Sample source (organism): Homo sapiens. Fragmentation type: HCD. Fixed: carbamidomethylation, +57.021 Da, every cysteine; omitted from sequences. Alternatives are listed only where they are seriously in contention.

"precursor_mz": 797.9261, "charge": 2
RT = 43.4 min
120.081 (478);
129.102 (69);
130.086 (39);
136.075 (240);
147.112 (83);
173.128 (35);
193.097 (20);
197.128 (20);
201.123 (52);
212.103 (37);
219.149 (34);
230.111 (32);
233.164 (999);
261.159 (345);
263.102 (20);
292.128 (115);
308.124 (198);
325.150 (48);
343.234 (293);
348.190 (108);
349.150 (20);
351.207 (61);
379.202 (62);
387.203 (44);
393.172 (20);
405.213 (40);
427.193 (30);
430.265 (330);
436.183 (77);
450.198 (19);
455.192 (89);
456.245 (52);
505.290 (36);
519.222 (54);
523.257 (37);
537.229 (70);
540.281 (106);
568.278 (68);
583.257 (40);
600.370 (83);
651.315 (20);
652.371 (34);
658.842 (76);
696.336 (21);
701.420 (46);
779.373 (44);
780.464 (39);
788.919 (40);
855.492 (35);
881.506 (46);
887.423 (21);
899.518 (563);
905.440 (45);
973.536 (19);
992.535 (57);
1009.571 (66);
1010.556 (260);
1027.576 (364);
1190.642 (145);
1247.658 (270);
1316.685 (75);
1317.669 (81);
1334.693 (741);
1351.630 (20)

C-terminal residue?
Residue: lysine (K).

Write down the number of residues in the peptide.
A total of 15 residues.

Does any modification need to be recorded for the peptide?
No, nothing to report.

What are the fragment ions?
y1 147.112, y3 343.234, y4 430.265, y6 600.370, y7 701.420, y9 899.518, y10 1027.576, y11 1190.642, y12 1247.658, y13 1334.693, b2 261.159, b3 348.190, b4 405.213, b5 568.278, b6 696.336, y1-18 129.102, y1-17 130.086, y8-18 780.464, y9-18 881.506, y10-18 1009.571, y10-17 1010.556, y10-18^2+ 505.290, y13-18 1316.685, y13-17 1317.669, y13-18^2+ 658.842, b4-18 387.203, b7-18 779.373, a2 233.164, a5 540.281, prec-18^2+ 788.919, int IS-28 173.128, int PV 197.128, int IS 201.123, int QT-18 212.103, int QT 230.111, int YQ 292.128, int SGY 308.124, int GYQ 349.150, int SGYQ 436.183, int GYQT 450.198, int PTGLS 456.245, immonium F 120.081, immonium Y 136.075

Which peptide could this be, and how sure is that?
FISGYQTPTGLSPVK
P(correct): 99%
Next best: -

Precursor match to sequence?
Expected m/z 797.9274; deviation -1.6 ppm.

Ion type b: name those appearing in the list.
b2, b3, b4, b5 and b6.

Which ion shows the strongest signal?
m/z 233.164 represents a2, namely the first 2 residues (FI), charge 1+, minus CO.